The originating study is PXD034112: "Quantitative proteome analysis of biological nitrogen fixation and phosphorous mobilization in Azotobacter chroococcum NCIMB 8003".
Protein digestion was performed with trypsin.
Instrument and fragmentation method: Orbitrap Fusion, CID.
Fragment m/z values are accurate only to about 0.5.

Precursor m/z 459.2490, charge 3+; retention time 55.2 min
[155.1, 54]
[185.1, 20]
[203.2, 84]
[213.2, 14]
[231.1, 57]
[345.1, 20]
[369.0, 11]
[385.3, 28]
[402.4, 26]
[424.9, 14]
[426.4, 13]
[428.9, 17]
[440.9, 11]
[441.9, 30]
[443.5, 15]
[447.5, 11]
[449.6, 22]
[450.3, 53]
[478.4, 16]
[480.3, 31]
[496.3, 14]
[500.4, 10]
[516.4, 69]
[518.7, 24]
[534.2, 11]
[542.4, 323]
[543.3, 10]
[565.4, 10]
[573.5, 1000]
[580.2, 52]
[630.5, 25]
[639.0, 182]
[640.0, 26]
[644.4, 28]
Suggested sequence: VMNLDRFDLPR (prob. 99%)
Elemental formula: C60H98N18O17S
Error: +12.6 ppm
Matched intensity: 62%
Cleavages seen: 5 of 10
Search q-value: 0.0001
Observed mass: 1374.725 Da
Fragment matches: 573.5 y9 2+, 639.0 y10 2+, 203.2 a2, 516.4 y8 2+, 231.1 b2, 385.3 y3, 402.4 y6 2+